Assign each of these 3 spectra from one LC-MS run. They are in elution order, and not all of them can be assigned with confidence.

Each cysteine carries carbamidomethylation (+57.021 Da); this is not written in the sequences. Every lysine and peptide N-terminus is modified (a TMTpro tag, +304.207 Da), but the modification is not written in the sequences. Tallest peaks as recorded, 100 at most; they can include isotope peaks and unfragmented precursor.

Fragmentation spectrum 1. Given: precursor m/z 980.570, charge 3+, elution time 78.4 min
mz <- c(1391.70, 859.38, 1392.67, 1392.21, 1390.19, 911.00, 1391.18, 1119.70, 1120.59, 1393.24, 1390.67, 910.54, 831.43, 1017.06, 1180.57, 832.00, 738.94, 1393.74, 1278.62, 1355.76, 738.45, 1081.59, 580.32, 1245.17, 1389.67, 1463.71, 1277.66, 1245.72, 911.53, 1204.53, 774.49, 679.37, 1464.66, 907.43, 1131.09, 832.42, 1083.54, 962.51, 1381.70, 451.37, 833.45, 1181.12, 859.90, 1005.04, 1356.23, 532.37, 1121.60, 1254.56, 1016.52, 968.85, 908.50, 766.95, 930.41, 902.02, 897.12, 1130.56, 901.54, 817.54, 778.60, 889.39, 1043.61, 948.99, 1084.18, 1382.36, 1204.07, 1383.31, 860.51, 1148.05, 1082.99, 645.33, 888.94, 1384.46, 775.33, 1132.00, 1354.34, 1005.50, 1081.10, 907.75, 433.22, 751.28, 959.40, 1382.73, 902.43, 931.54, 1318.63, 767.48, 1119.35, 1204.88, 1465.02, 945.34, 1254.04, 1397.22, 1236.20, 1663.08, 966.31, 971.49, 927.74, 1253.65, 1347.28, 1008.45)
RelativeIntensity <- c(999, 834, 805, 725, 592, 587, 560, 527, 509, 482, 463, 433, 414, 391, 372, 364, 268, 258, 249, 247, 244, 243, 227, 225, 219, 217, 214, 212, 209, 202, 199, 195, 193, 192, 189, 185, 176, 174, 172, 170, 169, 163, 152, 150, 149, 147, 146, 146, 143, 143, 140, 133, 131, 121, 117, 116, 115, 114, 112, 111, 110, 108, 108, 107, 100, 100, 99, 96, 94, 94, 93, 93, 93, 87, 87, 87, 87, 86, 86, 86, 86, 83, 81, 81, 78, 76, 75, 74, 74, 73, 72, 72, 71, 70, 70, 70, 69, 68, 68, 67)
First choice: QVIEGVLKGEGTPDEVVEK as its M+1 isotope
Chance of being right: 0.99
Formula: C112[13C]21H223N25[15N]6O41 | Residues the ladder does not order: G5-V6
Fragment annotation: b1 at 433.22, y1 at 451.37, b2 at 532.37, y2 at 580.32, b3 at 645.33, y3 at 679.37, b8++ at 738.45, b9++ at 766.95, b4 at 774.49, b4 isotope at 775.33, y4 at 778.60, b10++ at 832.00, b11++ at 859.90, y5 at 907.43, b12++ at 911.00, b6 at 930.41, b6 isotope at 931.54, y12++ at 948.99, b13++ at 959.40, y13++ at 1005.04, b14++ at 1017.06, b7 at 1043.61, b15++ at 1081.59, y15++ at 1083.54, y7 at 1119.70, b16++ at 1131.09, y16++ at 1148.05, b17++ at 1180.57, y17++ at 1204.53, y18++ at 1254.04, y9 at 1277.66, y11 at 1463.71, y11 isotope at 1464.66

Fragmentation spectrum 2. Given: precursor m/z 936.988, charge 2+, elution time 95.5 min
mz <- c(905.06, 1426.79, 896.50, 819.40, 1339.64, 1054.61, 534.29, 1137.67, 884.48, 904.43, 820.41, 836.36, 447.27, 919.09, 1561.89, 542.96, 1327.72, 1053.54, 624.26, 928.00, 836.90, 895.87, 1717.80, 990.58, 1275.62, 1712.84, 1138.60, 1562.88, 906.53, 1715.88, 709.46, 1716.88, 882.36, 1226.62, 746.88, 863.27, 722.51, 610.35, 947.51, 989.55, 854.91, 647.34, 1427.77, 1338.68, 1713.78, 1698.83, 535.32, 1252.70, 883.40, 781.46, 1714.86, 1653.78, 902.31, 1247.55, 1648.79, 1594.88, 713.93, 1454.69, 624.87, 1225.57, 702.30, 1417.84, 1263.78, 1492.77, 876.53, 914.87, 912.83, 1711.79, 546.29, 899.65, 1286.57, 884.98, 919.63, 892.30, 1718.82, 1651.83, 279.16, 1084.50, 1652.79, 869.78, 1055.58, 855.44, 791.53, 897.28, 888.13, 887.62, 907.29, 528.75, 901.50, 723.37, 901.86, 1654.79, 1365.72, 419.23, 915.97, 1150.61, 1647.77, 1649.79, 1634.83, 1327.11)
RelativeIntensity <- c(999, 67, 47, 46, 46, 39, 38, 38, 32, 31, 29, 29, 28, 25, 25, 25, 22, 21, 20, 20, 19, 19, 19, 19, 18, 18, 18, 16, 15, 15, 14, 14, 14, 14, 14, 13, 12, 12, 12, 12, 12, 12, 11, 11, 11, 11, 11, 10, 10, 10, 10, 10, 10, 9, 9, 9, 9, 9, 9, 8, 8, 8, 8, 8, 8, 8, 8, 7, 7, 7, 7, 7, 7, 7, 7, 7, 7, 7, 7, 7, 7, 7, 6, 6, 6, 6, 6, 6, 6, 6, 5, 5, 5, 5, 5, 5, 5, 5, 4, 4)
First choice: NDIGDATM(+15.99)FWLLR as its M+1 isotope
Chance of being right: 0.45
Alternative assignments: anything else [0.55]
Fragment annotation: b2 at 534.29, b2 isotope at 535.32, b5 at 819.40, b5 isotope at 820.41, y8 at 1053.54

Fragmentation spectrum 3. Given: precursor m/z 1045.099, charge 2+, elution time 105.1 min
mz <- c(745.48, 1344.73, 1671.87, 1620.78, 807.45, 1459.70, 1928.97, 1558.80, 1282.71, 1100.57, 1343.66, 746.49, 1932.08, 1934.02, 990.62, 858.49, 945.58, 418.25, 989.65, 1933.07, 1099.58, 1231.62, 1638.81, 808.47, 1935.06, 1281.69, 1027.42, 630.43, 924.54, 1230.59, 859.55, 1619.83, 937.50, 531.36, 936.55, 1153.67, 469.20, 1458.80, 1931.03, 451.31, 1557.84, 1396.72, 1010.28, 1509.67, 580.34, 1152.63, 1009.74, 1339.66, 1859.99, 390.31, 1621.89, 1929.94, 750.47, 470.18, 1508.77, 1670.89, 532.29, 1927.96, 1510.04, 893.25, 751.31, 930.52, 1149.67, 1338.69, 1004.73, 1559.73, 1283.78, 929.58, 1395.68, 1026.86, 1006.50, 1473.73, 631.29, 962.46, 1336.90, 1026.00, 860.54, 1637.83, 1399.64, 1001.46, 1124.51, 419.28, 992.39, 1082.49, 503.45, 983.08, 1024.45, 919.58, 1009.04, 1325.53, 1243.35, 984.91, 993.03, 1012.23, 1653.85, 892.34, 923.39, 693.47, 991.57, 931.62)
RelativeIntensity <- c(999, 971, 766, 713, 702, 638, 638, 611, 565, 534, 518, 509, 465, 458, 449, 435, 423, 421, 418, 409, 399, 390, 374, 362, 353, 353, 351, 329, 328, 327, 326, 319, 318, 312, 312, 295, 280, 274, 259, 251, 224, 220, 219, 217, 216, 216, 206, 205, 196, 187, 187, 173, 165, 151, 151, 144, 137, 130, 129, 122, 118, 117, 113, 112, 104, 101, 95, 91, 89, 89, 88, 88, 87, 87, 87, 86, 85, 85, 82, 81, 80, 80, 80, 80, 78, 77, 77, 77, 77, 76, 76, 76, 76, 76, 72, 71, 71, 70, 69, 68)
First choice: LIVDLMYEGGLEK as its M+1 isotope
Chance of being right: 0.99
Formula: C83[13C]14H160N16[15N]4O27S | Residues the ladder does not order: none
Fragment annotation: a1 at 390.31, b1 at 418.25, b1 isotope at 419.28, y1 at 451.31, y6++ at 469.20, a2 at 503.45, b2 at 531.36, b2 isotope at 532.29, y2 at 580.34, b3 at 630.43, b3 isotope at 631.29, y3 at 693.47, b4 at 745.48, b4 isotope at 746.49, y4 at 750.47, y5 at 807.45, y5 isotope at 808.47, b5 at 858.49, y6-NH3 at 919.58, y6 at 936.55, b6 at 989.65, y7-NH3 at 1082.49, y7 at 1099.58, b7 at 1152.63, y8 at 1230.59, b8 at 1281.69, y9-H2O at 1325.53, b9 at 1338.69, y9 at 1343.66, b10 at 1395.68, y10 at 1458.80, b11 at 1508.77, y11 at 1557.84, b12-H2O at 1619.83, b12 at 1637.83, y12-NH3 at 1653.85, y12 at 1670.89

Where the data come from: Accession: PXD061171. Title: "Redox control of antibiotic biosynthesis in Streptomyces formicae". Sample from Streptomyces formicae. Experimental condition: material: whole-cell biomass; medium: SFM agar; time: 5 days growth. Protein digestion was performed with trypsin. Mass spectrometer: Orbitrap Eclipse. Fragmentation method: CID. Fragments were measured at unit resolution, so match them within 0.5 m/z.